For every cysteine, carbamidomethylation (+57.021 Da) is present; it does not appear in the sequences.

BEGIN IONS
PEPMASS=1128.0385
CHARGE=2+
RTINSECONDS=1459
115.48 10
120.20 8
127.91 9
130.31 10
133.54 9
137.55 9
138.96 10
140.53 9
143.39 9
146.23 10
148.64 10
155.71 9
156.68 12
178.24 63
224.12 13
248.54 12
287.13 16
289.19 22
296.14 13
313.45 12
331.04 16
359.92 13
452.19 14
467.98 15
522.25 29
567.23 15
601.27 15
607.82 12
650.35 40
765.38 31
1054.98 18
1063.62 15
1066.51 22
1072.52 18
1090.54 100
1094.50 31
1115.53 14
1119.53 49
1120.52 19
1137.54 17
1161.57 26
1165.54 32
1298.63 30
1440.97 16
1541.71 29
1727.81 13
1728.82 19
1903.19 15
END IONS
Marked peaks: y5 522.25 | y6 +K 650.35 | y7 +D 765.38 | y10 +PEV 1090.54 | y11 +A 1161.57 | y12 +H 1298.63 | y15 +GAD 1541.71 | y16 +W 1727.81 | b10 1094.50 | b11 +A 1165.54 | b20 2+ 1054.98 | y10-H2O 1072.52 | a10 1066.51 | a11 1137.54 | prec-NH3 2+ 1119.53 | int TGQ 287.13 | y16 iso1 1728.82
Candidate sequences: {"LTGQQWGADHAPEVDKNSSSK": "good"}
Mods: none; Formula: C95H147N29O35; Theoretical neutral mass: 2254.0614 Da; Backbone bonds with an ion: 9 of 20; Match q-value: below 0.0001; Precursor neutral mass: 2254.062 Da; Residues whose order the peaks leave open: L1-Q5, G7-D9, P12-V14, N17-S20

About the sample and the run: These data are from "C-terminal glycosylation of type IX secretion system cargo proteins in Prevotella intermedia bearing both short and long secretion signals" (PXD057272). Derived from Prevotella intermedia ATCC 25611 = DSM 20706. The sample: strain: ATCC 25611; medium: brain-heart infusion and tryptic soy broth with hemin, vitamin K and cysteine; time: 24 h growth. Proteins were subjected to digestion with trypsin. Measurements were performed with Orbitrap Fusion Lumos as the instrument.